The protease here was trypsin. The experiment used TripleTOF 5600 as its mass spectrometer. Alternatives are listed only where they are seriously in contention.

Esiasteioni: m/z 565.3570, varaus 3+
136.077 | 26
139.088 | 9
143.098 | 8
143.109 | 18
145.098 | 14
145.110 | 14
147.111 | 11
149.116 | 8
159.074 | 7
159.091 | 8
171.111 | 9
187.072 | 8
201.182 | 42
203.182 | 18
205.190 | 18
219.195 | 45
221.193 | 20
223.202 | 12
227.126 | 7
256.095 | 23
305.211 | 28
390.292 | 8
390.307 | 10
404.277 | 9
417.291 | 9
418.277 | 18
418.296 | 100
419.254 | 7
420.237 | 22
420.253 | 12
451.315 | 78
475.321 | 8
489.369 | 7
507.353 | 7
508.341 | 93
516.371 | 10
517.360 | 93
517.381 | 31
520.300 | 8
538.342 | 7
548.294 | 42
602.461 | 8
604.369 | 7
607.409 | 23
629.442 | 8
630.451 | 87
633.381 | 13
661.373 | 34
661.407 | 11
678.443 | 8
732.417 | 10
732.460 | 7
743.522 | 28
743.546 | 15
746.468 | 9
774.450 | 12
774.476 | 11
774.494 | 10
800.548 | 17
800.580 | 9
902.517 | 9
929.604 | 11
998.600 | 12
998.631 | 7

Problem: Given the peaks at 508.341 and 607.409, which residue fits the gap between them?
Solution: Gap of 99.068 observed, consistent with residue mass 99.068 for valine (V).

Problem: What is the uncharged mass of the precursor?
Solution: The value is 1693.049 Da, the product of (m/z − 1.00728) and 3.

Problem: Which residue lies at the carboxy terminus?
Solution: It is lysine (K).

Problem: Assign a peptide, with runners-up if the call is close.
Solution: [iTRAQ8plex]-LVLLGESAVGK[iTRAQ8plex] - 0.99

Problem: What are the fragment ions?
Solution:
451.315  y1
508.341  y2
607.409  y3
678.443  y4
418.296  b1
517.360  b2
630.451  b3
743.522  b4
800.548  b5
929.604  b6
661.407  y4-NH3
998.631  b7-H2O
390.307  a1
489.369  a2
602.461  a3
159.074  internal-SA
171.111  internal-LG
187.072  internal-GE
305.211  whole tag

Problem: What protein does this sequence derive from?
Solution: RAB5A, member RAS oncogene family (RAB5A, A0ABI7X7R5), residues 23 to 33; it is shared, with other genes numbering 2.